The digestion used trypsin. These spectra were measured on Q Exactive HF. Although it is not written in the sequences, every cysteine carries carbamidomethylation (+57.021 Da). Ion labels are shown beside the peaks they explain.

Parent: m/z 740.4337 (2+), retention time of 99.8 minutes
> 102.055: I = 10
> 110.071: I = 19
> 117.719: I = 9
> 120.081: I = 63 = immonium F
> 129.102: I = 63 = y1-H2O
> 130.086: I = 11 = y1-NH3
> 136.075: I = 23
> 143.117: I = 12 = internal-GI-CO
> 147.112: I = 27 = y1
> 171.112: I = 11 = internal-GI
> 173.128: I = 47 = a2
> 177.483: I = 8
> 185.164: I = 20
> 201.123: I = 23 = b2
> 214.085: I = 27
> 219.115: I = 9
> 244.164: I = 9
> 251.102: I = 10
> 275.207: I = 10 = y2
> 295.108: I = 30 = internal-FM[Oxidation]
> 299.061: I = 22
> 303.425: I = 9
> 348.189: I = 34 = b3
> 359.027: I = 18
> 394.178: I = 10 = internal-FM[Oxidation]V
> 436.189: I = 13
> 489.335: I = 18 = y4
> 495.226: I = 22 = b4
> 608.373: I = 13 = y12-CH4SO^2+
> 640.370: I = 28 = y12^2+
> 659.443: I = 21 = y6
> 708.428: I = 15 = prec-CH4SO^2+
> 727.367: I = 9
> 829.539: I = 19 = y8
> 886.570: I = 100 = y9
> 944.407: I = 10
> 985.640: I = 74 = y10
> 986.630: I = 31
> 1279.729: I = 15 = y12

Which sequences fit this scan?
SLFM[Oxidation]VGGIGLTLKK
Chance of being right: 0.99

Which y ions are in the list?
y1, y2, y4, y6, y8, y9, y10 and y12.

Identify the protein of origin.
NAD-disulfide oxidoreductase (BATR1942_13880, A0ABM5M0M1), residues 388 to 401.